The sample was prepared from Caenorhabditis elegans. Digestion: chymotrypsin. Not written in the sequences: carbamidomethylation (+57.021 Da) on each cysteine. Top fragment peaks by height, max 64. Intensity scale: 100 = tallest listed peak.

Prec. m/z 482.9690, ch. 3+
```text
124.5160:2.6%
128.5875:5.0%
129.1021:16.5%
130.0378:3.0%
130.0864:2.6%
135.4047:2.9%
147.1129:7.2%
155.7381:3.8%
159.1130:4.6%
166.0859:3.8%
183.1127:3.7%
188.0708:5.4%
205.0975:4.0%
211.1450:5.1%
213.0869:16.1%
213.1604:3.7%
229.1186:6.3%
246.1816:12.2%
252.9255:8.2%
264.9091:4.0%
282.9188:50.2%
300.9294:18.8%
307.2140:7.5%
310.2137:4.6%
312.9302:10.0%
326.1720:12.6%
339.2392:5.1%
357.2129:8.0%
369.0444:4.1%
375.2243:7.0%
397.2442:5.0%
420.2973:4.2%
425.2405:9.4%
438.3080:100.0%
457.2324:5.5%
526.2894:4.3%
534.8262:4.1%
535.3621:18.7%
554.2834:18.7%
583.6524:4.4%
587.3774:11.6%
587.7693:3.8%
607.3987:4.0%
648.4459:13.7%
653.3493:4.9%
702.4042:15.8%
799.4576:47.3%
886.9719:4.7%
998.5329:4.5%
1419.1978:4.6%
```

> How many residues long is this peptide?
13 residues long.

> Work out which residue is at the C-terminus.
Lysine, K.

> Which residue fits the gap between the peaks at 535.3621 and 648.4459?
The gap is 113.0838, which matches leucine or isoleucine (L/I), residue mass 113.0841.

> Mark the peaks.
129.1021 -> y1-H2O, 130.0864 -> y1-NH3, 147.1129 -> y1, 211.1450 -> b4-NH3 2+, 213.0869 -> internal PD, 213.1604 -> internal VI, 229.1186 -> internal DL, 246.1816 -> y2, 307.2140 -> b3-H2O, 310.2137 -> internal PVI, 326.1720 -> internal LPD, 357.2129 -> y3-H2O, 375.2243 -> y3, 420.2973 -> b4-H2O, 425.2405 -> internal PDLV, 438.3080 -> b4, 457.2324 -> internal DLVE, 535.3621 -> b5, 554.2834 -> internal PDLVE, 587.3774 -> y5, 648.4459 -> b6, 653.3493 -> internal PDLVEV, 702.4042 -> y6, 799.4576 -> y7

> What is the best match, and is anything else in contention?
- KPVIPLPDLVEVK, high